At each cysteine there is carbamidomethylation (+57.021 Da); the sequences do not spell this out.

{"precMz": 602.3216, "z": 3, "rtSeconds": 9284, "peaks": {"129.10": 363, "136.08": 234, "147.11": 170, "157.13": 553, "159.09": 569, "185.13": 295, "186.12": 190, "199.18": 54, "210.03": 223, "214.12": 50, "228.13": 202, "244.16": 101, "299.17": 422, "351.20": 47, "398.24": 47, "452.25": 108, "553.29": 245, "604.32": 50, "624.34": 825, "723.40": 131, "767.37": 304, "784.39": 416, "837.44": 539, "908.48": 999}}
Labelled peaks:
mz,ion
147.11,y1 +K
351.20,y3 +GF
452.25,y4 +T
553.29,y5 +T
624.34,y6 +A
723.40,y7 +V
837.44,y8 +N
908.48,y9 +A
185.13,b2 +AL
299.17,b3 +N
398.24,b4 +V
784.39,b8
129.10,y1-H2O
767.37,b8-NH3
157.13,a2
186.12,int. NV-CO
214.12,int. NV
228.13,int. LN
Hits:
1. ALNVTGNNIANVATTGFK - 99%
PTMs: none | Share of listed intensity explained: 83% | Bond coverage: 12 of 17 | Residues the ladder does not order: A1-L2, T5-N8, G16-F17

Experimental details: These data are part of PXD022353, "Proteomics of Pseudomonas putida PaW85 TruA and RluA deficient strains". Sample organism: Pseudomonas putida KT2440. The proteins underwent trypsin digestion. Instrument: LTQ Orbitrap XL.